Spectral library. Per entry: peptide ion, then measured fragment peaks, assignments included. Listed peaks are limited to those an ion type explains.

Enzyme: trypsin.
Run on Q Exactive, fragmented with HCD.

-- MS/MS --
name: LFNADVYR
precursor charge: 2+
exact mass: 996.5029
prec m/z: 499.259
120.081:100 <imm F>
86.097:89 <imm L/I>
737.357:76 <y6>
233.165:57 <a2>
72.082:37 <imm V>
175.120:18 <y1>
623.312:18 <y5>
187.071:15 <int. AD>
437.252:14 <y3>
884.421:12 <y7>
261.160:12 <b2>
136.076:10 <imm Y>
552.275:10 <y4>
159.077:10 <int. AD-CO>
215.103:9 <int. DV>
87.056:7 <imm N>
187.108:6 <int. DV-CO>
720.331:6 <y6-NH3>
88.040:6 <imm D>
375.201:6 <b3>
262.118:5 <int. FN>
Conf.: very strong

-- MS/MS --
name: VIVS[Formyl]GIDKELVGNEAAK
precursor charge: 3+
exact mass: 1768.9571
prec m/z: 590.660
185.165:100 <a2>
779.409:76 <y15(2+)>
213.160:50 <b2>
129.102:38 <y1-H2O>
688.360:27 <y7>
720.868:18 <y14-H2O(2+)>
729.876:17 <y14(2+)>
930.490:15 <y9>
801.448:13 <y8>
147.113:12 <y1>
835.951:11 <y16(2+)>
1173.610:10 <y11>
672.365:10 <y13(2+)>
218.151:10 <y2>
200.139:8 <y2-H2O>
770.406:7 <y15-H2O(2+)>
289.187:7 <y3>
532.280:7 <y5>
130.086:6 <y1-NH3>
357.213:6 <int. IDK>
587.312:6 <y11(2+)>
201.123:6 <y2-NH3>
1058.588:5 <y10>
Conf.: strong

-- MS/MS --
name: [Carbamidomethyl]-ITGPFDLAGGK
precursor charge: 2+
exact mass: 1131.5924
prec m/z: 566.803
143.118:100 <a1>
861.445:47 <y9>
86.097:32 <imm L/I>
962.494:25 <y10>
244.165:15 <a2>
804.422:12 <y8>
272.164:9 <b2>
402.716:7 <y8(2+)>
332.193:6 <y4>
157.133:6 <int. LA-CO>
261.156:5 <y3>
254.149:5 <b2-H2O>
445.280:4 <y5>
185.128:4 <int. LA>
120.081:4 <imm F>
311.170:4 <b3-H2O>
129.102:4 <y1-H2O>
560.304:3 <y6>
171.112:3 <b1>
84.081:3 <imm K-NH3>
242.150:2 <int. LAG>
Conf.: strong

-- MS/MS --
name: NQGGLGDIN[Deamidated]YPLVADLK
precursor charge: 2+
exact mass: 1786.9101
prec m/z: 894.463
1318.692:100 <y12>
755.473:99 <y7>
243.109:92 <b2>
1033.564:66 <y9>
1545.814:62 <y15>
446.263:61 <y4>
918.530:58 <y8>
226.082:44 <b2-NH3>
260.197:42 <y2>
357.149:38 <b4>
1146.642:37 <y10>
1261.670:30 <y11>
129.102:30 <y1-H2O>
340.124:28 <b4-NH3>
147.113:27 <y1>
545.331:25 <y5>
136.076:24 <imm Y>
228.134:23 <int. GGL>
442.238:22 <a5>
1488.791:21 <y14>
496.280:20 <int. PLVAD>
300.129:19 <b3>
375.224:19 <y3>
1431.773:19 <y13>
143.118:16 <int. GL-CO>
470.233:15 <b5>
283.103:15 <b3-NH3>
453.208:15 <b5-NH3>
738.346:15 <b8-NH3>
171.113:13 <int. GL>
Conf.: very strong

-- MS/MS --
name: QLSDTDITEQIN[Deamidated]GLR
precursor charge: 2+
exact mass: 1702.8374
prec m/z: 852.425
843.419:100 <precursor-H2O(2+)>
931.483:97 <y8>
1462.700:71 <y13>
460.251:65 <y4>
214.155:60 <a2>
345.224:56 <y3>
1159.593:33 <y10>
830.435:32 <y7>
1044.567:32 <y9>
701.393:30 <y6>
242.150:29 <b2>
573.334:25 <y5>
643.257:24 <b6-NH3>
528.230:24 <b5-NH3>
1260.638:24 <y11>
1375.668:17 <y12>
426.198:14 <b4-H2O>
642.272:12 <b6-H2O>
175.119:12 <y1>
427.182:11 <b4-NH3>
225.123:11 <b2-NH3>
224.139:11 <b2-H2O>
419.140:11 <int. SDTD>
312.155:9 <b3-NH3>
660.280:9 <b6>
857.393:8 <b8-NH3>
329.181:8 <b3>
756.341:8 <b7-NH3>
304.114:6 <int. SDT>
311.170:6 <b3-H2O>
1341.627:5 <b12-H2O>
203.066:5 <int. SD>
755.357:5 <b7-H2O>
332.108:5 <int. DTD>
773.372:5 <b7>
217.081:5 <int. DT>
444.207:5 <b4>
286.103:4 <int. SDT-H2O>
1445.689:4 <y13-H2O isotope>
314.098:4 <int. DTD-H2O>
1227.576:3 <b11-NH3>
914.464:3 <y8-NH3>
684.369:3 <y6-NH3>
985.442:3 <b9-H2O>
1003.454:3 <b9>
545.253:3 <b5>
288.203:3 <y2>
1444.692:3 <y13-H2O>
1575.783:3 <y14>
Conf.: very strong